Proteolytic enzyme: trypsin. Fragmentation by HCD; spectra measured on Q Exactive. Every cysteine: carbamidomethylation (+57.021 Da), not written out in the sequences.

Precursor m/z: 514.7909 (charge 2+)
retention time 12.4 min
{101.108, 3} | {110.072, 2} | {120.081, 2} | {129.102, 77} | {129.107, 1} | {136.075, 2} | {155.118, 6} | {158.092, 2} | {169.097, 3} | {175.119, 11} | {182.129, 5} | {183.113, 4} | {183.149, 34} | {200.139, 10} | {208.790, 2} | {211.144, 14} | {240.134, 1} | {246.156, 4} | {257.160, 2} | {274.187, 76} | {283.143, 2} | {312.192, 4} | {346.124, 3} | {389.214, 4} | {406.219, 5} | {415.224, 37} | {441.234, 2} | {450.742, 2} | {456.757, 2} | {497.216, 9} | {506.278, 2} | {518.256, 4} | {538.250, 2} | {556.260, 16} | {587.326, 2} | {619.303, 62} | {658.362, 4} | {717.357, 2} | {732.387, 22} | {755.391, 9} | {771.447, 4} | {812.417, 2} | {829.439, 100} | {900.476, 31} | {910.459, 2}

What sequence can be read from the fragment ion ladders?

Precursor: m/z 514.7909; charge: 2+; neutral mass: 1027.567 Da.

From a start of water plus a proton (19.018), the y ions read from the C-terminal end:
y1 175.119: +156.101 = R
y2 274.187: +99.068 = V
y3 389.214: +115.027 = D
y4 518.256: +129.042 = E
y5 619.303: +101.047 = T
y6 732.387: +113.084 = L/I
y7 829.439: +97.052 = P
y8 900.476: +71.037 = A
Gap from the last y ion to MH+: 128.10 = K

b series, N-terminal residue first, counted from a proton (1.007):
b2 200.139: +199.132 = a gap that may be A + K (this step gives no order)
b? 755.391: +555.252 = residues not identified by this step
Interval from the last b ion to the full peptide (MH+ less H2O): 255.17 = a gap that may be R + V (this step gives no order)

Assigned peptide KAPITEDVR, theoretical mass 1027.566 Da. These steps cannot tell L from I.

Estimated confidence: 99%
Fragment annotation: [(101.11, "a1"), (158.09, "y1-17"), (169.10, "internal-AP"), (175.12, "y1"), (182.13, "b2-18"), (183.11, "b2-17"), (183.15, "internal-PI-28"), (200.14, "b2"), (211.14, "internal-PI"), (257.16, "y2-17"), (274.19, "y2"), (312.19, "internal-PIT"), (346.12, "internal-TED"), (389.21, "y3"), (406.22, "y7-18^2"), (415.22, "y7^2"), (441.23, "internal-PITE"), (450.74, "y8^2"), (506.28, "precursor-17^2"), (518.26, "y4"), (556.26, "internal-PITED"), (619.30, "y5"), (732.39, "y6"), (755.39, "b7"), (812.42, "y7-17"), (829.44, "y7"), (900.48, "y8")]